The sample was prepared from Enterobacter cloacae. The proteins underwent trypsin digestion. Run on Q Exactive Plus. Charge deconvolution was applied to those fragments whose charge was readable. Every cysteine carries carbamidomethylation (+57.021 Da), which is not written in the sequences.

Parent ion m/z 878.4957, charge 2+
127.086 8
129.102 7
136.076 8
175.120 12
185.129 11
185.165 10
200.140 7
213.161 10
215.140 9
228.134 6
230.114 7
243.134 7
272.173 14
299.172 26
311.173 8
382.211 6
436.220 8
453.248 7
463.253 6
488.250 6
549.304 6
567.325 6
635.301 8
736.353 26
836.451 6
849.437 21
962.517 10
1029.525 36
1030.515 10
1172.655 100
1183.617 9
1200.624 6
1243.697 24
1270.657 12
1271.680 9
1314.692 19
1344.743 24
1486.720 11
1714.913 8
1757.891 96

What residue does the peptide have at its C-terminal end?
Lysine, i.e. K.

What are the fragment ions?
463.25 y5
635.30 y7
736.35 y8
849.44 y9
962.52 y10
1172.66 y12
1243.70 y13
1344.74 y14
185.13 b2
299.17 b3
129.10 y1-H2O
200.14 internal NL-CO
215.14 internal LT
228.13 internal NL

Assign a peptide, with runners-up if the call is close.
LANLTAPLLITGDTGTGK
Confidence in the match: 99%

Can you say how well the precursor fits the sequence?
That is an error of -0.6 ppm, since the calculated m/z is 878.4962.

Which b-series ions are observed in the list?
b2 and b3.

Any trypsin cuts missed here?
Missed cleavages: none.

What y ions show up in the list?
y5, y7, y8, y9, y10, y12, y13 and y14.